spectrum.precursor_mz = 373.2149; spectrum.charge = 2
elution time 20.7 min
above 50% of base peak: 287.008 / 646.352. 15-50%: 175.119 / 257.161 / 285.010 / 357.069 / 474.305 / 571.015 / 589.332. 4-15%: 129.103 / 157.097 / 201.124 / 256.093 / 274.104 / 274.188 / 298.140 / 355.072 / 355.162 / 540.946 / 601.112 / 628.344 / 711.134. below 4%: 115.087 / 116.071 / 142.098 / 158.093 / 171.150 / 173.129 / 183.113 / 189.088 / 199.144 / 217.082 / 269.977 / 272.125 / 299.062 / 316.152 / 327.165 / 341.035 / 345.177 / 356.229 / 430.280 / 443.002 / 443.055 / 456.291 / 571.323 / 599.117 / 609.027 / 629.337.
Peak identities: a2 = 129.103, b2 = 157.097, y1-NH3 = 158.093, internal VV-CO = 171.150, internal TV-CO = 173.129, y1 = 175.119, internal TV-H2O = 183.113, internal DT-CO = 189.088, internal VV = 199.144, internal TV = 201.124, internal DT = 217.082, internal GDT-H2O = 256.093, y2-NH3 = 257.161, b3 = 272.125, internal GDT = 274.104, y2 = 274.188, internal DTV-H2O = 298.140, internal DTV = 316.152, b4-H2O = 355.162, y3-NH3 = 356.229, y4-H2O = 456.291, y4 = 474.305, y5-H2O = 571.323, y5 = 589.332, y6-H2O = 628.344, y6 = 646.352
Likeliest peptide: VGDTVVR, probability 99%
Chemical formula: C31H56N10O11; Share of listed intensity explained: 63%; Bonds covered: 5 of 6; Order not fixed by the main ion series: T4-V5

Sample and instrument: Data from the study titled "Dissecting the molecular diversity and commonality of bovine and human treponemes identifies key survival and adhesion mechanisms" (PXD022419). The sample: material: cell pellet. The peptides result from digestion with trypsin. Instrument used: Q Exactive.